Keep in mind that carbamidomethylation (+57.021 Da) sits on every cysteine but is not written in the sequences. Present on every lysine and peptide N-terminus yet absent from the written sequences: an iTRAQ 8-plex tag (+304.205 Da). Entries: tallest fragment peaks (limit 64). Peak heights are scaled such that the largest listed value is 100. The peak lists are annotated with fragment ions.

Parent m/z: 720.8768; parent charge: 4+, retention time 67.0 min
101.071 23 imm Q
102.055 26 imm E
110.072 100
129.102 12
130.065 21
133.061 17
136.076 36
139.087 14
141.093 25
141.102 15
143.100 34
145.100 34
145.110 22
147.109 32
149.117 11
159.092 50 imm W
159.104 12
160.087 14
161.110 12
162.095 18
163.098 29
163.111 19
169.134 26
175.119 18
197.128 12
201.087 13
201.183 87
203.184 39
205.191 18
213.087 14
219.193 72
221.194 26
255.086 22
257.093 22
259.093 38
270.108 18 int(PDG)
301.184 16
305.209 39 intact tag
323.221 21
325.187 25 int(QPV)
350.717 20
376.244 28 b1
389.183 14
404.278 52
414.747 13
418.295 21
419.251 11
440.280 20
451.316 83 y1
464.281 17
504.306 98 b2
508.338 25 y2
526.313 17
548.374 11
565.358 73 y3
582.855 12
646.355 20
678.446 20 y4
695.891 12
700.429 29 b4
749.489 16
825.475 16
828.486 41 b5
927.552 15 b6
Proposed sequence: AQPVQVAEGSEPDGFWEALGGK
Probability correct: 90%
Alternative assignments: none close
Modified residues: only the fixed ones
Chemical formula: C115[13C]14H198N32[15N]2O40
Theoretical neutral mass: 2879.4915 Da
Bond coverage: 9 of 21
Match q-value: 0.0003
Protein match: Gelsolin (GSN, P06396)
Species: Homo sapiens

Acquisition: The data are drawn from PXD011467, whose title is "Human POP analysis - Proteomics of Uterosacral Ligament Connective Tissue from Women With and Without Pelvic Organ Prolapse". This sample is of Homo sapiens origin. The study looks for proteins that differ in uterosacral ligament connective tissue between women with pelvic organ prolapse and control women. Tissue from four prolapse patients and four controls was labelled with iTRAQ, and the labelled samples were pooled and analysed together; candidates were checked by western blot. Conditions of this sample: material: uterosacral ligament connective tissue. The proteins underwent trypsin digestion. Instrument for these spectra: Q Exactive.